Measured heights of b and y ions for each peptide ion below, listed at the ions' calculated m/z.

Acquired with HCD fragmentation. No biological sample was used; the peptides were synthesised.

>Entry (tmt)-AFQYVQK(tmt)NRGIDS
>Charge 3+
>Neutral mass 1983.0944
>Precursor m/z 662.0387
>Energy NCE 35
#peak_mz, int, annotation
221.077, 143, y2
301.207, 571, b1
448.276, 357, b2
547.283, 71, y5
573.825, 143, y8(2+)
576.334, 999, b3
623.359, 143, y9(2+)
704.891, 143, y10(2+)
719.416, 357, b8(2+)
739.398, 713, b4
768.920, 143, y11(2+)
838.466, 285, b5
842.454, 357, y12(2+)
966.525, 71, b6
1146.643, 71, y8

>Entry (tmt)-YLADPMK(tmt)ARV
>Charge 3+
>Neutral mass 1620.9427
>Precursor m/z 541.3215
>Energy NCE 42
#peak_mz, int, annotation
274.187, 10, y2
345.224, 20, y3
393.234, 300, b1
417.265, 120, y5(2+)
465.791, 999, y6(2+)
506.318, 190, b2
577.355, 140, b3
615.366, 20, y9(2+)
639.370, 30, b7(2+)
674.889, 10, b8(2+)
692.382, 689, b4
833.523, 10, y5
930.576, 50, y6

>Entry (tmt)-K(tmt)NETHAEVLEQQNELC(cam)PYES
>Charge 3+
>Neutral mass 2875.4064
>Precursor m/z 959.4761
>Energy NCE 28
#peak_mz, int, annotation
235.092, 50, y2
398.156, 70, y3
415.760, 10, b3(2+)
495.209, 999, y4
534.814, 50, b5(2+)
570.332, 40, b6(2+)
587.428, 20, b1
634.854, 160, b7(2+)
655.239, 340, y5
684.388, 230, b8(2+)
740.930, 210, b9(2+)
768.323, 20, y6
805.451, 260, b10(2+)
830.514, 20, b3
869.480, 220, b11(2+)
931.561, 20, b4
933.510, 210, b12(2+)
990.531, 160, b13(2+)
1055.052, 519, b14(2+)
1068.620, 30, b5
1111.594, 519, b15(2+)
1139.657, 10, b6
1191.610, 519, b16(2+)
1268.700, 10, b7
1367.768, 30, b8
1480.852, 10, b9
1609.895, 20, b10

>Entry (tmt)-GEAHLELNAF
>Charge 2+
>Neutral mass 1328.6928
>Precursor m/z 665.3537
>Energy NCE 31
#peak_mz, int, annotation
166.086, 20, y1
237.123, 20, y2
351.166, 10, y3
369.211, 240, b5(2+)
416.234, 60, b2
433.732, 999, b6(2+)
487.271, 170, b3
490.274, 310, b7(2+)
547.296, 420, b8(2+)
582.814, 220, b9(2+)
624.330, 380, b4
737.414, 120, b5
866.457, 150, b6
979.541, 40, b7
1093.584, 10, b8

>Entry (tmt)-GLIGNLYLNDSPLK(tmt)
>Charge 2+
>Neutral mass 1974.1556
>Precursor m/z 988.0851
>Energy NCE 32
#peak_mz, int, annotation
287.192, 110, b1
376.276, 420, y1
400.276, 360, b2
489.360, 30, y2
513.360, 370, b3
570.381, 130, b4
586.413, 450, y3
673.445, 999, y4
684.424, 290, b5
788.472, 120, y5
797.508, 310, b6
902.514, 230, y6
960.572, 290, b7
1015.599, 200, y7
1073.656, 160, b8
1178.662, 200, y8
1187.699, 80, b9
1291.746, 70, y9
1302.725, 470, b10
1389.758, 130, b11
1405.789, 50, y10
1462.810, 180, y11
1575.894, 60, y12
1599.894, 60, b13
1688.978, 10, y13